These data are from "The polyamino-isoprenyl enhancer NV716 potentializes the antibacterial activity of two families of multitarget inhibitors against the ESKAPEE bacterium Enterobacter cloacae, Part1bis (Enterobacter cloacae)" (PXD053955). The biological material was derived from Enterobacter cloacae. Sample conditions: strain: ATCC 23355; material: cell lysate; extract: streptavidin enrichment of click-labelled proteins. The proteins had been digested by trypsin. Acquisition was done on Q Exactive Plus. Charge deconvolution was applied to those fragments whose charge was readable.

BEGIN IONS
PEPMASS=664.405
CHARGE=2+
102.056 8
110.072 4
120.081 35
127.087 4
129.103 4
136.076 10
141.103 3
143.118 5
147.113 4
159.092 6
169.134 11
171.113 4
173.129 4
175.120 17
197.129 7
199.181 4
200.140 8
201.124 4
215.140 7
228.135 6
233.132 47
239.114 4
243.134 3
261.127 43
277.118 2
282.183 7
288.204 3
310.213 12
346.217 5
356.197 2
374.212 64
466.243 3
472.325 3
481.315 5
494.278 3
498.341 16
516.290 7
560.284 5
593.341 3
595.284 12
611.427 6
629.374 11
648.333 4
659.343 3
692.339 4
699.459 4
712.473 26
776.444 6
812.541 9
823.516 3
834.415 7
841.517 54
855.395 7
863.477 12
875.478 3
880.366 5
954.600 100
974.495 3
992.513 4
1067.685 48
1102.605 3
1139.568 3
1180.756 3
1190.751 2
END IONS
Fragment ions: 175.120 -> y1, 288.204 -> y2, 498.341 -> y4, 611.427 -> y5, 712.473 -> y6, 841.517 -> y7, 954.600 -> y8, 1067.685 -> y9, 261.127 -> b2, 374.212 -> b3, 481.315 -> y4-NH3, 197.129 -> b2-CH4SO, 310.213 -> b3-CH4SO, 356.197 -> b3-H2O, 233.132 -> a2, 346.217 -> a3, 215.140 -> int. TL, 243.134 -> int. IE, 102.056 -> immonium E
Interpretation: M[Oxidation]LIIETLPLLR
Match probability: 0.99
Explained intensity: 64%; Cleavages seen: 8 of 10; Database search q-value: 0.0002; Protein match: Pantothenate synthetase (panC, A0AB37VJW8); Protein positions: 1-11; Protein's organism: Enterobacter cloacae; Measured neutral mass: 1326.795 Da; Residues the ladder does not order: M1-L2, P8-L9